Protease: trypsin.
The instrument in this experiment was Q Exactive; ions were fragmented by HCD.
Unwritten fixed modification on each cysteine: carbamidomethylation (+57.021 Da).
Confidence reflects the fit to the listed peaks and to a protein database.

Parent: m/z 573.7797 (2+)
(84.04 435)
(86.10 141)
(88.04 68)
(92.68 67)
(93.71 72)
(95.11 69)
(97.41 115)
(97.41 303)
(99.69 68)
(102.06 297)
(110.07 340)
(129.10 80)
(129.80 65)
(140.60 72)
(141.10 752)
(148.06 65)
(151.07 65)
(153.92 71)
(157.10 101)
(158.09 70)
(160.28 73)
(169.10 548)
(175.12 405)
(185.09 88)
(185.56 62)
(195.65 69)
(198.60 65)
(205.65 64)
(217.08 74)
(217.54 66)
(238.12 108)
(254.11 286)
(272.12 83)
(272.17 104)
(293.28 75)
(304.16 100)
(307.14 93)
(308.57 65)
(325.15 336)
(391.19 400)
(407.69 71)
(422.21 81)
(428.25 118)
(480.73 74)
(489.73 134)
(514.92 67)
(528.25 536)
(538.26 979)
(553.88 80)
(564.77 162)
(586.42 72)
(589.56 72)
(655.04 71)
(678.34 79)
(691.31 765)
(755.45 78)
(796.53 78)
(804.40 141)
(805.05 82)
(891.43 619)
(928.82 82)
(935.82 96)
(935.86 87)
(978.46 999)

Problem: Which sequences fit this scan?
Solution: APSSIYHSER
How sure: high

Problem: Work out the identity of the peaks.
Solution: y1 (175.12) | y2 (304.16) | y3 (391.19) | y4 (528.25) | y5 (691.31) | y6 (804.40) | y7 (891.43) | y8 (978.46) | y8^2 (489.73) | y9^2 (538.26) | b2 (169.10) | y1-17 (158.09) | y8-18^2 (480.73) | b3-18 (238.12) | b4-18 (325.15) | a2 (141.10) | precursor-18^2 (564.77) | internal PS-28 (157.10) | internal PS (185.09) | internal SE (217.08) | internal PSS-18 (254.11) | internal PSS (272.12) | imm. E-18 (84.04) | imm. L/I (86.10) | imm. E (102.06) | imm. H (110.07)

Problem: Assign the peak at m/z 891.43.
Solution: m/z 891.43, ion y7, the last 7 residues (SIYHSER), charge 1+.

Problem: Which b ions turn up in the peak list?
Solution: b2.